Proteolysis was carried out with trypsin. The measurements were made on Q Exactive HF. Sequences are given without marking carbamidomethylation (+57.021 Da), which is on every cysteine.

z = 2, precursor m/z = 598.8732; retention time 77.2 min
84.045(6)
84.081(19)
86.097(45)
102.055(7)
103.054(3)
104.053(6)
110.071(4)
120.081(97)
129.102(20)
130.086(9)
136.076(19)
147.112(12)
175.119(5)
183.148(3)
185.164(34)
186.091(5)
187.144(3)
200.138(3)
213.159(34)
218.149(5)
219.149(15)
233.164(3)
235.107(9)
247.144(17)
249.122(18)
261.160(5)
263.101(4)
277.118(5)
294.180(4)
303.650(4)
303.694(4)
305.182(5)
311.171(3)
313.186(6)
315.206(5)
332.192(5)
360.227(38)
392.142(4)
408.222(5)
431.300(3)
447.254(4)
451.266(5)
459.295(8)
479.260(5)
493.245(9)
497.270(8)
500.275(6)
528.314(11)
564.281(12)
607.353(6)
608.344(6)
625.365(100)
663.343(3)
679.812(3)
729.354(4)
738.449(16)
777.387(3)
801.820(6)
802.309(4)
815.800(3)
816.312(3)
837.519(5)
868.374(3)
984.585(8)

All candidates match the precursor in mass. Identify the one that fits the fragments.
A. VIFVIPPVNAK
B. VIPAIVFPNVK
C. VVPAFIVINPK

Answer: A, VIFVIPPVNAK.

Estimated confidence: 0.99
Assignments:
m/z 84.081: immonium K-NH3
m/z 86.097: immonium L/I
m/z 120.081: immonium F
m/z 129.102: y1-H2O
m/z 130.086: y1-NH3
m/z 147.112: y1
m/z 185.164: a2
m/z 200.138: y2-H2O
m/z 213.159: b2
m/z 218.149: y2
m/z 219.149: int. FV-CO
m/z 233.164: int. IF-CO
m/z 247.144: int. FV
m/z 261.160: int. IF
m/z 294.180: int. PPV
m/z 311.171: int. PVN
m/z 313.186: y6^2
m/z 332.192: y3
m/z 360.227: b3
m/z 408.222: int. PPVN
m/z 431.300: a4
m/z 459.295: b4
m/z 479.260: int. PPVNA
m/z 528.314: y5
m/z 608.344: y6-NH3
m/z 625.365: y6
m/z 738.449: y7
m/z 837.519: y8
m/z 984.585: y9